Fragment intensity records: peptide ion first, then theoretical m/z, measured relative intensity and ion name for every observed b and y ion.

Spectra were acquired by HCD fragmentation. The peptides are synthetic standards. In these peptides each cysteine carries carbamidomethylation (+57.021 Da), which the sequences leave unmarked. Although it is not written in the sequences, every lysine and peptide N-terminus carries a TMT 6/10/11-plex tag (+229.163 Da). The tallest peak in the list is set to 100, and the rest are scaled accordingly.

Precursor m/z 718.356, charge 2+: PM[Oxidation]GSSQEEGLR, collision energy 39
175.12,100 (y1)
345.22,100 (y3)
474.27,57 (y4)
818.40,14 (y7)
962.45,43 (b7)

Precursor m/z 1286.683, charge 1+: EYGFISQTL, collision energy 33
359.21,41 (b1)
522.28,26 (b2)
579.30,42 (b3)
726.37,100 (b4)
839.45,51 (b5)
926.48,22 (b6)
1054.54,16 (b7)
1155.59,8 (b8)

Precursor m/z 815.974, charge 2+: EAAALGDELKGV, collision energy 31
359.21,75 (b1)
430.25,61 (b2)
501.29,74 (b3)
532.37,37 (y3)
572.32,71 (b4)
645.45,31 (y4)
685.41,60 (b5)
728.92,100 (b10^2)
742.43,14 (b6)
757.43,50 (b11^2)
774.49,55 (y5)
857.46,62 (b7)
889.52,10 (y6)
946.54,69 (y7)
986.50,24 (b8)
1059.62,29 (y8)
1099.58,17 (b9)
1130.66,30 (y9)
1201.70,12 (y10)
1272.74,30 (y11)

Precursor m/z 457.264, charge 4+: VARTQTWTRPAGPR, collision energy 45
175.12,61 (y1)
249.15,7 (y5^2)
272.17,10 (y2)
278.69,9 (b3^2)
327.20,3 (y6^2)
329.19,26 (y3)
329.24,47 (b1)
377.72,10 (y7^2)
393.25,8 (b5^2)
400.23,34 (y4)
400.28,25 (b2)
443.77,12 (b6^2)
443.92,3 (b9^3)
470.76,9 (y8^2)
476.28,2 (b10^3)
497.28,100 (y5)
499.94,2 (y13^3)
518.96,2 (b12^3)
521.28,9 (y9^2)
536.81,8 (b7^2)
551.31,4 (b13^3)
585.31,4 (y10^2)
587.33,6 (b8^2)
635.84,7 (y11^2)
1173.66,2 (b8)

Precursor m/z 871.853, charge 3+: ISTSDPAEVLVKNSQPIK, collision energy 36
343.25,32 (b1)
376.28,45 (y1)
430.29,14 (b2)
489.36,4 (y2)
531.33,10 (b3)
586.41,67 (y3)
618.37,6 (b4)
636.91,11 (y7^2)
686.44,8 (y8^2)
714.47,6 (y4)
733.39,100 (b5)
742.98,11 (y9^2)
792.52,7 (y10^2)
801.50,11 (y5)
830.45,2 (b6)
850.01,10 (b12^2)
857.04,2 (y11^2)
901.48,7 (b7)
907.03,7 (b13^2)
915.55,15 (y6)
941.08,40 (y13^2)
950.54,4 (b14^2)
998.60,2 (y14^2)
1014.57,10 (b15^2)
1030.53,16 (b8)
1119.64,5 (b17^2)
1129.59,7 (b9)
1136.15,5 (y17^2)
1242.68,4 (b10)
1272.80,7 (y7)
1341.75,3 (b11)
1371.87,3 (y8)

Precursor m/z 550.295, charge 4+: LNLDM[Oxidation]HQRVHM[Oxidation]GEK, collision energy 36
343.25,9 (b1)
355.19,5 (y4^2)
376.28,28 (y1)
418.56,4 (b8^3)
423.72,6 (y5^2)
451.58,2 (b9^3)
456.25,11 (y9^3)
457.30,27 (b2)
473.25,2 (y6^2)
485.25,2 (b6^2)
497.27,11 (b10^3)
505.26,7 (y10^3)
505.32,10 (y2)
549.28,2 (b7^2)
551.31,29 (y7^2)
562.34,56 (y3)
570.38,14 (b3)
615.33,26 (y8^2)
627.33,11 (b8^2)
676.87,11 (b9^2)
683.86,12 (y9^2)
685.41,100 (b4)
709.38,6 (y4)
745.40,11 (b10^2)
757.38,2 (y10^2)
814.90,1 (y11^2)
832.44,7 (b5)
846.43,1 (y5)
969.50,1 (b6)

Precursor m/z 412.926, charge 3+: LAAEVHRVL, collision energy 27
132.10,3 (y1)
231.17,3 (y2)
262.67,77 (y4^2)
312.20,67 (y5^2)
343.25,12 (b1)
376.72,5 (y6^2)
387.27,35 (y3)
412.24,5 (y7^2)
414.29,46 (b2)
425.75,6 (b6^2)
447.76,3 (y8^2)
485.33,69 (b3)
503.80,15 (b7^2)
524.33,100 (y4)
553.34,3 (b8^2)
614.37,94 (b4)
623.40,24 (y5)
713.44,13 (b5)
752.44,5 (y6)
823.48,1 (y7)
894.52,1 (y8)